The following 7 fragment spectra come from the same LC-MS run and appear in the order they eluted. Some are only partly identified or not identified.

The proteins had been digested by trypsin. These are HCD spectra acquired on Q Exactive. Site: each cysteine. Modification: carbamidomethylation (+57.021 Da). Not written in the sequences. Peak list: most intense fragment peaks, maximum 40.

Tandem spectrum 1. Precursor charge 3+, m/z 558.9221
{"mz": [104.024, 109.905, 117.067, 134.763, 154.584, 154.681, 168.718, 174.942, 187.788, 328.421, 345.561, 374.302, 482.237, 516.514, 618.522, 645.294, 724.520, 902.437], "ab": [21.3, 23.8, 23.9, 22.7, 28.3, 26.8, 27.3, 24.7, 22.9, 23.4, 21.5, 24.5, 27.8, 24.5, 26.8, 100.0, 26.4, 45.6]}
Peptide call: SGTNEFHGTVYGSYR
Probability: 60%
Alternatives: other (confidence 40%)
Ion assignments: [(645.29, "y5"), (902.44, "y8"), (482.24, "y4"), (117.07, "a2")]

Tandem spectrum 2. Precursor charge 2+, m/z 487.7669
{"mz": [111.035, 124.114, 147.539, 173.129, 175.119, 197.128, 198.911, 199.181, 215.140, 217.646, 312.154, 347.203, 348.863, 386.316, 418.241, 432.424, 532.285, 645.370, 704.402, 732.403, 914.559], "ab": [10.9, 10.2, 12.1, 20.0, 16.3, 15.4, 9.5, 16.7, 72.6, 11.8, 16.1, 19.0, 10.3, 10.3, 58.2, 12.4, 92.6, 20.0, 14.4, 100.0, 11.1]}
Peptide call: ELSLNAATR
Probability: 99%
Ion assignments: [(732.40, "y7"), (532.29, "y5"), (215.14, "a2"), (418.24, "y4"), (645.37, "y6"), (347.20, "y3"), (175.12, "y1"), (312.15, "b3-H2O")]

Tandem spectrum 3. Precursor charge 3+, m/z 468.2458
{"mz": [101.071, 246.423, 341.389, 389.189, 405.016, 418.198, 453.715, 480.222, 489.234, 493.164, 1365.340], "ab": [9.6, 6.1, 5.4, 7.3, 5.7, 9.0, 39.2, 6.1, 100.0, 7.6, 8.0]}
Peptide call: VRGLCEDELRR
Probability: 30%
Alternatives: other (confidence 70%)
Ion assignments: [(489.23, "y7 2+"), (480.22, "b8 2+")]

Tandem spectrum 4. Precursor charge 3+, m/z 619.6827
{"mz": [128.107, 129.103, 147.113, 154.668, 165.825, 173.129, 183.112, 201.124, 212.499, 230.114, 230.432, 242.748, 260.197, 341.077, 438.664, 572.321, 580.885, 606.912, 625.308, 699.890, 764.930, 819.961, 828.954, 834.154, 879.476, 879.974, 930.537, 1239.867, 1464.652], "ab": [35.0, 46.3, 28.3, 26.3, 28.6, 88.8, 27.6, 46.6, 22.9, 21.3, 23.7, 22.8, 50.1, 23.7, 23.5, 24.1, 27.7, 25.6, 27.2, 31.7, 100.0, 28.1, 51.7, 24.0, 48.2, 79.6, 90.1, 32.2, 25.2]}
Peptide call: VTQLENNKSELEIVLK
Probability: 90%
Ion assignments: [(764.93, "y13 2+"), (930.54, "y8"), (173.13, "a2"), (879.97, "y15 2+ isotope"), (828.95, "y14 2+"), (260.20, "y2"), (879.48, "y15 2+"), (201.12, "b2"), (129.10, "y1-H2O"), (699.89, "y12-NH3 2+"), (147.11, "y1"), (819.96, "y14-H2O 2+"), (183.11, "b2-H2O"), (230.11, "int(TQ)")]

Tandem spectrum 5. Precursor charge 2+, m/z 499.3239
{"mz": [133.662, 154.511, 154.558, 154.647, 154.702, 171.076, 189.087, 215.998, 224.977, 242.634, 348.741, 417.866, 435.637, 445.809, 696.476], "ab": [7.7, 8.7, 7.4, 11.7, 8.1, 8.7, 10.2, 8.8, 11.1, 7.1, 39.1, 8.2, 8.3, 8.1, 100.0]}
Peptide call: STLPVLVIR
Probability: 60%
Alternatives: other (confidence 40%)
Ion assignments: [(696.48, "y6"), (348.74, "y6 2+"), (189.09, "b2"), (171.08, "b2-H2O")]

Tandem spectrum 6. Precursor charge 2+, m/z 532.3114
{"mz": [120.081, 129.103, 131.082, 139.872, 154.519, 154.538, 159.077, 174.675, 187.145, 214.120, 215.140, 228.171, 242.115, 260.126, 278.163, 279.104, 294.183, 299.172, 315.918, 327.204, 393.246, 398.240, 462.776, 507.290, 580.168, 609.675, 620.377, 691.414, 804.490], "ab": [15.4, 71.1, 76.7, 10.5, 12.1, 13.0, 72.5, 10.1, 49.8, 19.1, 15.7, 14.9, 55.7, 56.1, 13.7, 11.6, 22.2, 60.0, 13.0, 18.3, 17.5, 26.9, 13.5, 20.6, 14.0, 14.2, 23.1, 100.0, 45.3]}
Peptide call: SATLALNVKF
Probability: 99%
Ion assignments: [(691.41, "y6"), (131.08, "a2"), (159.08, "b2"), (299.17, "int(ALN)"), (260.13, "b3"), (242.12, "b3-H2O"), (187.15, "int(TL-CO)"), (804.49, "y7"), (398.24, "int(ALNV)"), (620.38, "y5"), (294.18, "y2"), (507.29, "y4"), (214.12, "int(NV)"), (327.20, "int(LNV)"), (393.25, "y3"), (215.14, "int(TL)"), (120.08, "F immonium"), (228.17, "int(VK)")]

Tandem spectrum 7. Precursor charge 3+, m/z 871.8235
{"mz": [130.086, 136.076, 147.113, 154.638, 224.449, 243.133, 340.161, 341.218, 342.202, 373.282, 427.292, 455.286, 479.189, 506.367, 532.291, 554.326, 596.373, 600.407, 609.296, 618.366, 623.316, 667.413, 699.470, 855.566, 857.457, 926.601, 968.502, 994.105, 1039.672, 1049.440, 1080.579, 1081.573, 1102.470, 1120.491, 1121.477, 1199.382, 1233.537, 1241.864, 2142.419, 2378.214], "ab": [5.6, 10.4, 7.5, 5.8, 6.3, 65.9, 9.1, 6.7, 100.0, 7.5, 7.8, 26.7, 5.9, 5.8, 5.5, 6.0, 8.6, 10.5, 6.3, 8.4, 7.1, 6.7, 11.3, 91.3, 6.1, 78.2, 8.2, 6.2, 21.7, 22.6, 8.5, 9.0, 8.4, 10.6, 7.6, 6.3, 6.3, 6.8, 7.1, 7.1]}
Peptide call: IEVLPGGQSSLYGSDAIAGVVNIILK
Probability: 90%
Ion assignments: [(342.20, "b3"), (855.57, "y8"), (926.60, "y9"), (243.13, "b2"), (455.29, "b4"), (699.47, "y6"), (600.41, "y5"), (136.08, "Y immonium"), (340.16, "int(PGGQ)"), (968.50, "b10"), (427.29, "a4"), (147.11, "y1"), (373.28, "y3"), (341.22, "int(NII)"), (130.09, "y1-NH3")]